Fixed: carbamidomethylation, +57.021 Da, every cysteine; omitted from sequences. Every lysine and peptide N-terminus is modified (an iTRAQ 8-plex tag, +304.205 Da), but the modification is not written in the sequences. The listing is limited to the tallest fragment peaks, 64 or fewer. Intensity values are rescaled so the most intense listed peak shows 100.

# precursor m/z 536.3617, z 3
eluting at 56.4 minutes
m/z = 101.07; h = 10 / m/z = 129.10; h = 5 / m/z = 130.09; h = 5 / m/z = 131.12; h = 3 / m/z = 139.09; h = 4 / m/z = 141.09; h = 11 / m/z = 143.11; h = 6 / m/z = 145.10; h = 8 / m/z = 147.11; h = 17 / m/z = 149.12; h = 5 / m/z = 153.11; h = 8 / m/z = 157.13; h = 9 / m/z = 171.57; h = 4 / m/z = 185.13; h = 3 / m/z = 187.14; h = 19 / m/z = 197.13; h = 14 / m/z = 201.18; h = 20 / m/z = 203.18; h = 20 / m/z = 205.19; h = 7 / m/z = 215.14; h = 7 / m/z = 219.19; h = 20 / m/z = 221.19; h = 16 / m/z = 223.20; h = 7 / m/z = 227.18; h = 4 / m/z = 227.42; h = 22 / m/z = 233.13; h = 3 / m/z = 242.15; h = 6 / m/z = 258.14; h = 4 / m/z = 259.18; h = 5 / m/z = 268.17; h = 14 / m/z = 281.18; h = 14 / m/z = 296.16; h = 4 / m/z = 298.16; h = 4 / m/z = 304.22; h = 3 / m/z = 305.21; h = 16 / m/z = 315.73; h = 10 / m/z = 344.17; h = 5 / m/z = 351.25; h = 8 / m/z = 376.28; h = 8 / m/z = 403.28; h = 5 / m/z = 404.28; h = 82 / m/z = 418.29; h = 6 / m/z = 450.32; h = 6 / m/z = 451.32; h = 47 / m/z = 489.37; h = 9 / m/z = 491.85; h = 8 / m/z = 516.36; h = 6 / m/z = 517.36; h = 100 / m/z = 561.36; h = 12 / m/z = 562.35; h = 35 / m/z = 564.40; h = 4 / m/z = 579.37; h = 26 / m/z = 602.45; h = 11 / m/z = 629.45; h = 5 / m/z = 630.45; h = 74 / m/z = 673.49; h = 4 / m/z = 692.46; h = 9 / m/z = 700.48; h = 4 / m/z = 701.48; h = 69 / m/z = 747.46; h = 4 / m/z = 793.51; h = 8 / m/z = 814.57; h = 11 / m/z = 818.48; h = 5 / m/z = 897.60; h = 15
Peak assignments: 451.32 (y1), 579.37 (y2), 692.46 (y3), 793.51 (y4), 404.28 (b1), 517.36 (b2), 630.45 (b3), 701.48 (b4), 814.57 (b5), 561.36 (y2-H2O), 562.35 (y2-NH3), 897.60 (b6-H2O), 376.28 (a1), 489.37 (a2), 602.45 (a3), 673.49 (a4), 157.13 (int LA-CO), 185.13 (int LA), 242.15 (int LQ), 101.07 (imm(Q)), 305.21 (tag ion)
Peptide matches:
1. VLLALTLQK (99%)
Modified residues: only the fixed ones; Formula: C61[13C]14H135N17[15N]2O18; Monoisotopic mass: 1606.0643 Da; Mass error: -0.6 ppm; Bond coverage: 8 of 8; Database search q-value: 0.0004; From protein: Interferon induced protein with tetratricopeptide repeats 3 (IFIT3, A0A452EKP4); Residues: 220-228; Taxon: Capra hircus; Measured neutral mass: 1606.063 Da

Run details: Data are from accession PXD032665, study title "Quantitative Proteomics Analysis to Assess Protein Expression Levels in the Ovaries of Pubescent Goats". The sample originates from Capra hircus. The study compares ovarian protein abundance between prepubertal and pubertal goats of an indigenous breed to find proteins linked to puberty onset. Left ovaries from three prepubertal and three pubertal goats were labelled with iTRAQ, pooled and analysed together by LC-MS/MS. Cleaved with trypsin. Spectra were acquired on Q Exactive HF.